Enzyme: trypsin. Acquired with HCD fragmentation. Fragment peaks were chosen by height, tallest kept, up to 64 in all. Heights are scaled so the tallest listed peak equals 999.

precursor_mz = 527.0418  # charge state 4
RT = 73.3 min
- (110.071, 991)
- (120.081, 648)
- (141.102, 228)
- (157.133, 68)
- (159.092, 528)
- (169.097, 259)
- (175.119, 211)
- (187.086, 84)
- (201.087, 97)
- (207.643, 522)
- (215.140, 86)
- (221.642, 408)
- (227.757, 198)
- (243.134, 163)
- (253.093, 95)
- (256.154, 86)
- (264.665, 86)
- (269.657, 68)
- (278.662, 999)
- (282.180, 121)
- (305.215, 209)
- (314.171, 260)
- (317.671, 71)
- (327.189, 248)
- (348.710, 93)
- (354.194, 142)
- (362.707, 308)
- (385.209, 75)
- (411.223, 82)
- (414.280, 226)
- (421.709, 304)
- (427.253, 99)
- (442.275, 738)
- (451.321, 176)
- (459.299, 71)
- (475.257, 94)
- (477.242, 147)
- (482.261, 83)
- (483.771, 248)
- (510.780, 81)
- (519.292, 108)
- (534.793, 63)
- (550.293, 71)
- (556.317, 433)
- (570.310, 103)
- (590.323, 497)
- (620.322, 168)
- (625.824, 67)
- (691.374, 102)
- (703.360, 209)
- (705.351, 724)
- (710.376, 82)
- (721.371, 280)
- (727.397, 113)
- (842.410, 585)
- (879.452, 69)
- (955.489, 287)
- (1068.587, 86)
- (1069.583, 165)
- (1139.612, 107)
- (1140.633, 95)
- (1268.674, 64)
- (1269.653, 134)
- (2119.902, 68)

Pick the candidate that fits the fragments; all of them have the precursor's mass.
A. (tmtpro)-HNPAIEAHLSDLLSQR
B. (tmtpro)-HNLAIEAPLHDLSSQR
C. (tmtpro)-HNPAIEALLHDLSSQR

It is C, (tmtpro)-HNPAIEALLHDLSSQR.

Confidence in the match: 99%
Peak assignments: 278.662: b2²⁺, 110.071: immonium H, 442.275: b1, 705.351: y6, 842.410: y7, 590.323: y5, 556.317: b2, 221.642: b1²⁺, 362.707: b4²⁺, 421.709: y7²⁺, 955.489: y8, 314.171: int(AIE), 169.097: int(PA), 327.189: b3²⁺, 483.771: b6²⁺, 141.102: int(PA-CO), 414.280: a1, 175.119: y1, 305.215: intact tag, 243.134: int(IE), 477.242: y4, 354.194: b4-NH3²⁺, 282.180: int(PAI), 519.292: b7²⁺, 1139.612: y10, 570.310: y10²⁺, 691.374: y12²⁺, 427.253: int(IEAL), 201.087: int(EA), 253.093: int(HD), 475.257: b6-NH3²⁺, 1068.587: y9, 215.140: int(IE-CO), 482.261: int(PAIEA), 411.223: int(PAIE), 510.780: b7-NH3²⁺, 385.209: int(AIEA), 269.657: b2-H2O²⁺, 625.824: y11-H2O²⁺, 1268.674: y11, 534.793: y9²⁺